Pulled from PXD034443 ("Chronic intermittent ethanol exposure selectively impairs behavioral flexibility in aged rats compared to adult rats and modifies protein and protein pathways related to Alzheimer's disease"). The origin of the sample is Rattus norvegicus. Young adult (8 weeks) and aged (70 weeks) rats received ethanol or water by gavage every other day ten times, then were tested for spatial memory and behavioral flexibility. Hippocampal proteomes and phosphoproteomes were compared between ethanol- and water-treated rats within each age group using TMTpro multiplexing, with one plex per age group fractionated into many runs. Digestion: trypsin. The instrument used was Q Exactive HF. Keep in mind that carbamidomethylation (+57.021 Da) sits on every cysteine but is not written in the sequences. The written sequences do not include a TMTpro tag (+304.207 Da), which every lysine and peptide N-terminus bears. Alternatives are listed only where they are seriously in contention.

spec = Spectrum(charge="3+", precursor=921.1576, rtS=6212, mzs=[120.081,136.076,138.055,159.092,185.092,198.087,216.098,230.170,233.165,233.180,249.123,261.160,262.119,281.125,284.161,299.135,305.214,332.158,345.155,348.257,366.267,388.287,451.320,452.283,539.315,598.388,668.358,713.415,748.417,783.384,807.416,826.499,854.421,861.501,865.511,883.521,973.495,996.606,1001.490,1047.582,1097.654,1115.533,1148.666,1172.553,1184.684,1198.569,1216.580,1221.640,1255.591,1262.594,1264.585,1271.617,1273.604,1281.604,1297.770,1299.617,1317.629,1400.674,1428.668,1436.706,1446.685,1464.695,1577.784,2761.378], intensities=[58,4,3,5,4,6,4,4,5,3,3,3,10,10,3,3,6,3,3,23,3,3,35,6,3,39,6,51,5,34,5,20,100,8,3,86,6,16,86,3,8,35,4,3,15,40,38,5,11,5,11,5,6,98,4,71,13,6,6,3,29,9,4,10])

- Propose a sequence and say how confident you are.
  FSEDAFNTTFISTIGIDFK
How sure: high
Alternatives: none

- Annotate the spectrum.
  * 854.421 = b5
* 883.521 = y5
* 1001.490 = b6
* 1299.617 = b9-H2O
* 120.081 = immonium F
* 713.415 = y3
* 1198.569 = b8-H2O
* 598.388 = y2
* 1216.580 = b8
* 1115.533 = b7
* 451.320 = y1
* 783.384 = b4
* 1446.685 = b10-H2O
* 826.499 = y4
* 996.606 = y6
* 1184.684 = y8
* 1317.629 = b9
* 262.119 = internal FN
* 1464.695 = b10
* 1097.654 = y7
* 668.358 = b3
* 452.283 = b1
* 973.495 = a6
* 305.214 = tag ion
* 198.087 = internal NT-H2O
* 233.165 = internal FI-CO
* 1297.770 = y9
* 216.098 = internal NT
* 1577.784 = b11
* 249.123 = internal TF
* 261.160 = internal FI
* 539.315 = b2
* 865.511 = y5-H2O
* 1436.706 = a10

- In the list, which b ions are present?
  b1, b2, b3, b4, b5, b6, b7, b8, b9, b10 and b11.

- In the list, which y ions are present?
  y1, y2, y3, y4, y5, y6, y7, y8 and y9.

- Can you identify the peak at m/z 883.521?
  Identity of m/z 883.521: y5 - the last 5 residues (GIDFK), charge 1+.